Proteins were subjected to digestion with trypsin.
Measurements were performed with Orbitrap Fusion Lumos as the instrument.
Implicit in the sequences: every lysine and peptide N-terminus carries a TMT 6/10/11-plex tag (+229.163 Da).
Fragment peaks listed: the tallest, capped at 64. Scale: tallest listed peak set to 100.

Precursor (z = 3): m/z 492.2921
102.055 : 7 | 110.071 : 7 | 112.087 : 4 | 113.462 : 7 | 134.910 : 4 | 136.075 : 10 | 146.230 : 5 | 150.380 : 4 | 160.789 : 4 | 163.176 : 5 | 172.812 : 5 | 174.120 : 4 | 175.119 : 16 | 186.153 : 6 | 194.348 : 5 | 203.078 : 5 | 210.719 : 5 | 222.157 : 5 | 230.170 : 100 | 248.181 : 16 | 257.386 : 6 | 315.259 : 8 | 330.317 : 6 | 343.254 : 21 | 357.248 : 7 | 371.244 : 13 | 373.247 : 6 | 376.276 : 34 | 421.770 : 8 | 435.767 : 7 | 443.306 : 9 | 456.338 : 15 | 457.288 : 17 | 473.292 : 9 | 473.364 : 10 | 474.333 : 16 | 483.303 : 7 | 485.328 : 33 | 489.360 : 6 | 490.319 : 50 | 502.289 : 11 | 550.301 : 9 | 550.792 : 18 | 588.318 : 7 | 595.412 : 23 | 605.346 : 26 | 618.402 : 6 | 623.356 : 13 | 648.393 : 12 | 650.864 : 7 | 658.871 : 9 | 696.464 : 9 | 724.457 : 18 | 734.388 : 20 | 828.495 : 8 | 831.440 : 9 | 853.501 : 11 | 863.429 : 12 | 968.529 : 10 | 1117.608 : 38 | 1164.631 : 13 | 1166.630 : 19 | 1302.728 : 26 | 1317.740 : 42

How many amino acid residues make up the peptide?
Peptide length = 8 residues.

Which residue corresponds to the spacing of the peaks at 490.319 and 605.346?
Observed difference: 115.027. Matching residue: aspartate (D). Residue mass: 115.027.

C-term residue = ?
Lysine, K.

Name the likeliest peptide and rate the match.
LLREEDNK (0.99)

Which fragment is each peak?
ion	m/z
immonium E	102.055
immonium R-NH3	112.087
intact tag	230.170
a1	315.259
b1	343.254
b4(2+)	371.244
y1	376.276
b5(2+)	435.767
b2	456.338
y2-NH3	473.292
y2	490.319
b7(2+)	550.301
y3-NH3	588.318
b3-NH3	595.412
y3	605.346
b4-NH3	724.457
y4	734.388
b5-NH3	853.501
y5	863.429
b6-NH3	968.529

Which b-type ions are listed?
b1, b2, b4, b5 and b7.